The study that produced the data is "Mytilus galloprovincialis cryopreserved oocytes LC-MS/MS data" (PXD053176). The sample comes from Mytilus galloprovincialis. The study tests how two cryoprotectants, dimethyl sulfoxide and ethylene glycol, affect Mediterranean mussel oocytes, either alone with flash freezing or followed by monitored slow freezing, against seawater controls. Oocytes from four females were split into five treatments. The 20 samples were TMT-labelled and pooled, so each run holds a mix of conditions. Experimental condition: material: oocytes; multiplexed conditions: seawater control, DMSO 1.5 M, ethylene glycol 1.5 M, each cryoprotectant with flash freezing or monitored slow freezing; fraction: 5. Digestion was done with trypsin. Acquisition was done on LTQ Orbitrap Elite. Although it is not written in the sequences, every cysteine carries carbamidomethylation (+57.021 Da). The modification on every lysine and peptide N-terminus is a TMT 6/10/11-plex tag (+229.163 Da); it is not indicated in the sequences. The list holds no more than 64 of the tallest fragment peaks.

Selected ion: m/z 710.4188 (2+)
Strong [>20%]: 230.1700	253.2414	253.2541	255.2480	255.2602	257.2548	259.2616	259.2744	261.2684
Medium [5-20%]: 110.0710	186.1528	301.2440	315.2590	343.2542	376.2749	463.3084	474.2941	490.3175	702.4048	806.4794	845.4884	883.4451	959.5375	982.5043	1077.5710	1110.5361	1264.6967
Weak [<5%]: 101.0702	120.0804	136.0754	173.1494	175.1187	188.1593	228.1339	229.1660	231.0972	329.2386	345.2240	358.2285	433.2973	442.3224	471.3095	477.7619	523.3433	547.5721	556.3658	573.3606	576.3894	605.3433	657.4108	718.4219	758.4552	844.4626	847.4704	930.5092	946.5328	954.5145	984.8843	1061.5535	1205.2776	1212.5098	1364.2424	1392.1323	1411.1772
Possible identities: {"IMVELDNK": "90%"}
PTMs: only the fixed ones
Formula: C57[13C]8H112N12[15N]2O18S
Monoisotopic mass: 1418.8209 Da
Mass error: +1.5 ppm
Bonds covered: 7 of 7
Observed mass: 1418.823 Da
Order not fixed by the main ion series: none
Ion assignments: 376.2749 is y1, 490.3175 is y2, 605.3433 is y3, 718.4219 is y4, 847.4704 is y5, 946.5328 is y6, 1077.5710 is y7, 343.2542 is b1, 474.2941 is b2, 573.3606 is b3, 702.4048 is b4, 930.5092 is b6, 315.2590 is a1, 230.1700 is intact tag